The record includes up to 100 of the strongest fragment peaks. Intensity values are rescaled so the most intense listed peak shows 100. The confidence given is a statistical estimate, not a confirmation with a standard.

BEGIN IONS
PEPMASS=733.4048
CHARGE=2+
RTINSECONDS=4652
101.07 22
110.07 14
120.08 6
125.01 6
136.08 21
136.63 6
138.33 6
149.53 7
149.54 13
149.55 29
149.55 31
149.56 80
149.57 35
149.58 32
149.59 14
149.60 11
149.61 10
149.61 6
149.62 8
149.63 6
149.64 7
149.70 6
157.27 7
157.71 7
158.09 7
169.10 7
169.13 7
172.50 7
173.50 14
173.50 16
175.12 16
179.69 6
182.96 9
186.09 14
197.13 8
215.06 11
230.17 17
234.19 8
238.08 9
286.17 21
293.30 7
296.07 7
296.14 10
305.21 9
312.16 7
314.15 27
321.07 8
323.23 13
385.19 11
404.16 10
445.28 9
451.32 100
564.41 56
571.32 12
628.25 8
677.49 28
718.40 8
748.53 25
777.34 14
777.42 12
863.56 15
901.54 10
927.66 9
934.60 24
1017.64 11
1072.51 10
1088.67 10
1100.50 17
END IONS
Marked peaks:
451.32 y1 +K[+304.2071]
564.41 y2 +L
677.49 y3 +L
748.53 y4 +A
863.56 y5 +D
934.60 y6 +A
186.09 b2 +NA
314.15 b3 +Q
385.19 b4 +A
1017.64 y7-CH4SO
1088.67 y8-CH4SO
296.14 b3-H2O
158.09 a2
101.07 imm Q
305.21 intact tag
Best candidate: NAQAM[+15.9949]ADALLK[+304.2071] 99%
PTMs: oxidation on M5 and a TMTpro tag on K11; Elemental formula: C56[13C]7H109N15[15N]2O20S; Precursor mass error: +1.3 ppm; Explained intensity: 35%; Bond coverage: 9 of 10; Measured neutral mass: 1464.795 Da; Order not shown by the fragments: N1-A2

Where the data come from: The biological material was derived from Mus musculus. Enzyme used for proteolysis: trypsin. Fragmentation: HCD; instrument: Orbitrap Fusion.